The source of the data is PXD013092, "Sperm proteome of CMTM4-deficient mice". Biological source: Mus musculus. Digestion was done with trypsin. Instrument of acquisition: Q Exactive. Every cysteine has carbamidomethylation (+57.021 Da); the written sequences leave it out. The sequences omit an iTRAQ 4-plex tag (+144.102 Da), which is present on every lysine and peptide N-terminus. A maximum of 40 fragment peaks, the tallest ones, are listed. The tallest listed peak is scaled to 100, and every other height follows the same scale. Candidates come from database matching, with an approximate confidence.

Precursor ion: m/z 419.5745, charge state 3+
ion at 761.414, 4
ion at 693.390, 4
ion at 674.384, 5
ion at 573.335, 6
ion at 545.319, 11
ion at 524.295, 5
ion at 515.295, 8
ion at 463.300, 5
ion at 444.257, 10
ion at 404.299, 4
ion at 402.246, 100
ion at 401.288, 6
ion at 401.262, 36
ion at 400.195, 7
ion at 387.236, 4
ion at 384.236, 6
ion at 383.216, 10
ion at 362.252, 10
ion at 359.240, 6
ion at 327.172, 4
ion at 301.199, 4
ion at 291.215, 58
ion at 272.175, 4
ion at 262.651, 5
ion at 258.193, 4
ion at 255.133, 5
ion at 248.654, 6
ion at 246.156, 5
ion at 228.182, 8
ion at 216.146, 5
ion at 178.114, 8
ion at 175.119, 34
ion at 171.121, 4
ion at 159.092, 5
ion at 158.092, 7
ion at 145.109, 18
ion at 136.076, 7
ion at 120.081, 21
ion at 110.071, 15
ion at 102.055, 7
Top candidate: THLSTGDLLR
Match confidence: 99%
Mods: only the fixed ones; Elemental formula: C51[13C]3H93N16[15N]O17; Matched intensity: 24%; Backbone bonds with an ion: 7 of 9; Species: Mus musculus; Precursor neutral mass: 1255.702 Da; Termini: one end was not made by the enzyme; Residues whose order the peaks leave open: G6-D7
Fragment ions:
ion at 761.414, 4 <y7>
ion at 693.390, 4 <?>
ion at 674.384, 5 <y6>
ion at 573.335, 6 <y5>
ion at 545.319, 11 <?>
ion at 524.295, 5 <?>
ion at 515.295, 8 <?>
ion at 463.300, 5 <?>
ion at 444.257, 10 <?>
ion at 404.299, 4 <?>
ion at 402.246, 100 <?>
ion at 401.288, 6 <y3>
ion at 401.262, 36 <?>
ion at 400.195, 7 <?>
ion at 387.236, 4 <?>
ion at 384.236, 6 <?>
ion at 383.216, 10 <b2>
ion at 362.252, 10 <?>
ion at 359.240, 6 <?>
ion at 327.172, 4 <?>
ion at 301.199, 4 <?>
ion at 291.215, 58 <?>
ion at 272.175, 4 <?>
ion at 262.651, 5 <?>
ion at 258.193, 4 <?>
ion at 255.133, 5 <?>
ion at 248.654, 6 <b3^2+>
ion at 246.156, 5 <b1>
ion at 228.182, 8 <?>
ion at 216.146, 5 <?>
ion at 178.114, 8 <?>
ion at 175.119, 34 <y1>
ion at 171.121, 4 <?>
ion at 159.092, 5 <?>
ion at 158.092, 7 <y1-17>
ion at 145.109, 18 <whole tag>
ion at 136.076, 7 <?>
ion at 120.081, 21 <?>
ion at 110.071, 15 <immonium H>
ion at 102.055, 7 <?>